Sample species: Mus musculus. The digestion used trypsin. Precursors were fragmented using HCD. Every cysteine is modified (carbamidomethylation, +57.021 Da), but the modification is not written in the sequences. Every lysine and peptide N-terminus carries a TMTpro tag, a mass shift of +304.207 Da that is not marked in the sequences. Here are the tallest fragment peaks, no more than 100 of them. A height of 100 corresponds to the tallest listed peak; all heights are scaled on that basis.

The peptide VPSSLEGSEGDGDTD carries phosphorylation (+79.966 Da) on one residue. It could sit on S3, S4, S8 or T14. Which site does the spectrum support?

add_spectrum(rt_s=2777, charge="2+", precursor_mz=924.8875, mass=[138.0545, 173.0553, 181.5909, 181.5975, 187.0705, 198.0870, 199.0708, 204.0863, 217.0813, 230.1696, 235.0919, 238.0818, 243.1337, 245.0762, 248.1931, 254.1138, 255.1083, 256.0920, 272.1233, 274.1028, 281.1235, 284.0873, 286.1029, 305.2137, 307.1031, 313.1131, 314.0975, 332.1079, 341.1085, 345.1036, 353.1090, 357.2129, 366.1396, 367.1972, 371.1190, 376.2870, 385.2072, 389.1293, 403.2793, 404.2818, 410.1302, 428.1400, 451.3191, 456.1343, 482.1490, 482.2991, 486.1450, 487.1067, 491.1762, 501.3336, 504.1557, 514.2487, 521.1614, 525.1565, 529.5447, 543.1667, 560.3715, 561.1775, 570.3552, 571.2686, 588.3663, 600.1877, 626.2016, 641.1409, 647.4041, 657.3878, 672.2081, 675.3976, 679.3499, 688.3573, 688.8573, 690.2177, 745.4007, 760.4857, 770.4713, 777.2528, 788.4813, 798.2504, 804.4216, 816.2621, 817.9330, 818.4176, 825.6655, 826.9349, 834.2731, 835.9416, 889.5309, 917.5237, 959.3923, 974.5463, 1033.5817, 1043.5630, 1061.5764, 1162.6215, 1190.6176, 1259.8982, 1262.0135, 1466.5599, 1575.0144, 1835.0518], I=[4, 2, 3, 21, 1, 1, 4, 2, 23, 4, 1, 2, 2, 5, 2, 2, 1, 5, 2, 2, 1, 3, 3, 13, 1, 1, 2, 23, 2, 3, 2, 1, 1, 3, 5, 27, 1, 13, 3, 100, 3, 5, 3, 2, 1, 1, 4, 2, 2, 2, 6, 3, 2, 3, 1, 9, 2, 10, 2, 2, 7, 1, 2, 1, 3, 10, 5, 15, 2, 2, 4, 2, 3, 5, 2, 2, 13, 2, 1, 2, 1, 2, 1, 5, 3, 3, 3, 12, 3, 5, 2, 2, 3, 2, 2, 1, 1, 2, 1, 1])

With the modification at T14, the peptide reads VPSSLEGSEGDGDT[Phospho]D. Judged by y4 at 487.1067, b8 at 1061.5764 and b9 at 1190.6176, the fit is to T14 and not to S8. A fit to b4 at 675.3976, b5 at 788.4813 and b6 at 917.5237 is obtained with T14 and not with S4. The ion evidence from b4 at 675.3976, b5 at 788.4813 and b6 at 917.5237 matches a modified T14 and not a modification on S3.

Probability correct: 0.99
Fragment matches: 487.1067 = y4 | 404.2818 = b1 +V | 501.3336 = b2 +P | 588.3663 = b3 +S | 675.3976 = b4 +S | 788.4813 = b5 +L | 917.5237 = b6 +E | 974.5463 = b7 +G | 1061.5764 = b8 +S | 1190.6176 = b9 +E | 217.0813 = y2-H3PO4 | 332.1079 = y3-H3PO4 | 389.1293 = y4-H3PO4 | 504.1557 = y5-H3PO4 | 561.1775 = y6-H3PO4 | 641.1409 = y6-H2O | 690.2177 = y7-H3PO4 | 777.2528 = y8-H3PO4 | 834.2731 = y9-H3PO4 | 570.3552 = b3-H2O | 657.3878 = b4-H2O | 770.4713 = b5-H2O | 1043.5630 = b8-H2O | 376.2870 = a1 | 560.3715 = a3 | 647.4041 = a4 | 760.4857 = a5 | 889.5309 = a6 | 1033.5817 = a8 | 1162.6215 = a9 | 173.0553 = int. GD | 187.0705 = int. EG | 243.1337 = int. LE | 254.1138 = int. PSS-H2O | 256.0920 = int. EGS-H2O | 272.1233 = int. PSS | 274.1028 = int. EGS | 345.1036 = int. GDGD | 385.2072 = int. PSSL | 514.2487 = int. PSSLE | 571.2686 = int. PSSLEG | 305.2137 = cleaved tag